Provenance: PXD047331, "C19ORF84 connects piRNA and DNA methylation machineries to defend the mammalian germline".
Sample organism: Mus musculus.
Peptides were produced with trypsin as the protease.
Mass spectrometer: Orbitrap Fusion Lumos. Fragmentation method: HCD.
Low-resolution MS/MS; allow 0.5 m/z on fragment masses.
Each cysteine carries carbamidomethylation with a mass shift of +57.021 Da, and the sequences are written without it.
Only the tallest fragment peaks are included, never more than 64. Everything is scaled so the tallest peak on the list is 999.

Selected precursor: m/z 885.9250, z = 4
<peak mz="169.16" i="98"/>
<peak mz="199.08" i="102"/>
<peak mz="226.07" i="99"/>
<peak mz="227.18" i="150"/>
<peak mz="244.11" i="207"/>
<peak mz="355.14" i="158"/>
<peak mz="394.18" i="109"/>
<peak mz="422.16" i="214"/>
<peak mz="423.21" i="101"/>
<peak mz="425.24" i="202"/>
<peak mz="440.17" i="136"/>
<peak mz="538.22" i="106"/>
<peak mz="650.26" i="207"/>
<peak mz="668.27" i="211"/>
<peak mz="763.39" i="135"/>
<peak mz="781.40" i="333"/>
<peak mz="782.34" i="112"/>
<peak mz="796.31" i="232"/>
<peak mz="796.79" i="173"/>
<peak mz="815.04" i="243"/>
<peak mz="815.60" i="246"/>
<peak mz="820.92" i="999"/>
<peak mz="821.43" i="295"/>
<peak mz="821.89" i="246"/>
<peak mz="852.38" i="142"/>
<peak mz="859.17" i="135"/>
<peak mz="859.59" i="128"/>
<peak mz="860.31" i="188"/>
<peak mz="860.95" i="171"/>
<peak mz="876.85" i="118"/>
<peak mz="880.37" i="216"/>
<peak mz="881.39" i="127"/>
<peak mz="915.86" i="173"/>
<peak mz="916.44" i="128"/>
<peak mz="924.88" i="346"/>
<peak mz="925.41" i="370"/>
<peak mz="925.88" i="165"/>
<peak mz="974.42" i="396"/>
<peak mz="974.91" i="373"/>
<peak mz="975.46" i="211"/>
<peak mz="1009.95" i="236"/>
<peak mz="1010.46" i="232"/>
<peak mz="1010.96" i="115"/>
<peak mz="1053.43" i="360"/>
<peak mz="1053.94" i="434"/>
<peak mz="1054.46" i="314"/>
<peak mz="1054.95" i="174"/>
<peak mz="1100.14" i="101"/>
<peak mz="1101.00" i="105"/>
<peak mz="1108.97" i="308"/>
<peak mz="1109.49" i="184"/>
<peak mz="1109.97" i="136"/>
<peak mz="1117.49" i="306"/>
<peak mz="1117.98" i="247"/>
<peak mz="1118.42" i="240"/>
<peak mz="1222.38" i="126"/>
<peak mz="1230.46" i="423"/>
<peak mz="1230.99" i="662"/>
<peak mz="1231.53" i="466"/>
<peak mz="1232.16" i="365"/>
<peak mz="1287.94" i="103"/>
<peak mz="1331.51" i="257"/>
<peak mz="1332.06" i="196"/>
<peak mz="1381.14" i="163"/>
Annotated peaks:
y16^2 925.41
y17^2 974.42
y18^2 1009.95
y19^2 1053.94
y20^2 1117.49
y22^2 1230.99
y22^3 820.92
y23^2 1287.94
y24^2 1331.51
y30^3 1100.14
b2 244.11
b4 440.17
b6 668.27
b7 781.40
b2-H2O 226.07
b4-H2O 422.16
b7-H2O 763.39
b6-H2O or y17^3 650.26
b8 or y7-NH3 880.37
b7 M+1 782.34
Putative peptide: ENPVLDIVSNPEQSAVEQGDSNSSFNEHLKEK 90%
Intensity explained: 39%
Bond coverage: 12 of 31